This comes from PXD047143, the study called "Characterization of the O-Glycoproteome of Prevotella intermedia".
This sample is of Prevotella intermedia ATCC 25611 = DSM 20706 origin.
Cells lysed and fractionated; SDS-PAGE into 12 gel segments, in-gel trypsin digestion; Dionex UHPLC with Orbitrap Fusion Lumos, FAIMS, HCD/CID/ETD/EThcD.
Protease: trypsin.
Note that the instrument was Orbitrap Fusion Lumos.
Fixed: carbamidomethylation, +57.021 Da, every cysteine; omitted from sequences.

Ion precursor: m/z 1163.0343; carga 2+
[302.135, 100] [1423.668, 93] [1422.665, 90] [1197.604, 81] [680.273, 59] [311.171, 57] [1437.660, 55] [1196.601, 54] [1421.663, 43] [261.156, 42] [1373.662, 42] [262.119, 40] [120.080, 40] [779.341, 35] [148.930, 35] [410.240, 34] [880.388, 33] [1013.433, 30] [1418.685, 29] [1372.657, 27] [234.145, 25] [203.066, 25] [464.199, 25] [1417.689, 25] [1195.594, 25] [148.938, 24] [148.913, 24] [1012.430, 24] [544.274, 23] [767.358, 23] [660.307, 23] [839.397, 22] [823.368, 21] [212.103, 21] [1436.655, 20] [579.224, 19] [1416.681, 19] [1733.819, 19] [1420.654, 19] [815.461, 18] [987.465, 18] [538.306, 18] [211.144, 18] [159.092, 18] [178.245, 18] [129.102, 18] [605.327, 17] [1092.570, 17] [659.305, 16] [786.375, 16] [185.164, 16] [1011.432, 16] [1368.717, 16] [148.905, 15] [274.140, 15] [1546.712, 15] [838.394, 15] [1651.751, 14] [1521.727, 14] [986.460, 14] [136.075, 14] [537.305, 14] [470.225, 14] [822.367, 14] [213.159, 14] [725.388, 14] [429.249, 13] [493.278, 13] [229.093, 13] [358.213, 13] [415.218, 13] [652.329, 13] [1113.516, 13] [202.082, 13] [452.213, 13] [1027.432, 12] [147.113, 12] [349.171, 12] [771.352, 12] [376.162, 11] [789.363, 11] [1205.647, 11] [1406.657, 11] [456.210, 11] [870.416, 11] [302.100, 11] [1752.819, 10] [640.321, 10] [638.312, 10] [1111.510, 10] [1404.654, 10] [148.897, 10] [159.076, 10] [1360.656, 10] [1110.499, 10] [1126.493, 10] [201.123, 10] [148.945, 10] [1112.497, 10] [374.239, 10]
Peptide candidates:
1. SDVLGTTDVPN[Deamidated]VVM[Oxidation]TVTDDDSK (prob. 90%)
2. SDVLGTTDVP[Oxidation]N[Deamidated]VVMTVTDDDSK (prob. 5%)
The doubt is over which residue is modified.
Modifications: deamidation on N11 and oxidation on M14; Formula: C95H157N23O42S; Bonds covered: 14 of 21; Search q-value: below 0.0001; Observed mass: 2324.054 Da; Order not fixed by the main ion series: S1-D2, G5-D8, V9-V12
Assignments for the first candidate: y1 = 147.113, y2 = 234.145, y3 = 349.171, y4 = 464.199, y5 = 579.224, y6 = 680.273, y7 = 779.341, y8 = 880.388, y9 = 1027.432, y10 = 1126.493, b2 = 203.066, b3 = 302.135, b4 = 415.218, b8 = 789.363, y1-H2O = 129.102, b8-H2O = 771.352, b9-H2O = 870.416, a3 = 274.140, internal PN[Deamidated]VVM[Oxidation]T = 659.305